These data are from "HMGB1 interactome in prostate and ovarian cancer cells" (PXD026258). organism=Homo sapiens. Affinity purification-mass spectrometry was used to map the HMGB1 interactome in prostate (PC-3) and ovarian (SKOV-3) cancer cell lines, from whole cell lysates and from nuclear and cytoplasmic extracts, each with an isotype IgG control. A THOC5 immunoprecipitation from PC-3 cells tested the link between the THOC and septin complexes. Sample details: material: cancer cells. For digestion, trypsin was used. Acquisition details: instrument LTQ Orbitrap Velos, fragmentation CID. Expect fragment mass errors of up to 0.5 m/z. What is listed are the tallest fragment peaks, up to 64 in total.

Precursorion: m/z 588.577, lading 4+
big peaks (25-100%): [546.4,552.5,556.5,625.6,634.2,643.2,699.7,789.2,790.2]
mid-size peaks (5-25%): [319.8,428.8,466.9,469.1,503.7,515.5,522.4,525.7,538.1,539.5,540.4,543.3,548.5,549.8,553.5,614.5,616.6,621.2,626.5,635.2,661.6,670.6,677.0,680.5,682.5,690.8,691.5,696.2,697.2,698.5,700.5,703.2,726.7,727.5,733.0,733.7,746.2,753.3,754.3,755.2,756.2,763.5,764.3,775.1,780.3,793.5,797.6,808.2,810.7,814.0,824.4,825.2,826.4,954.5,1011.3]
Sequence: EGRLELQQLQAERGGLLERR (prob. 0.90)
Mods: none | Intensity explained: 22% | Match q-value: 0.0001 | From protein: Nestin (NES, P48681) | Location: 220-239 | Precursor neutral mass: 2350.279 Da
Fragment ions: 552.5 y14+++, 634.2 b11++, 643.2 y11++, 698.5 b6+ or b12++, 699.7 y12++, 763.5 y13++, 826.4 b7+, 954.5 b8+, 1011.3 b18++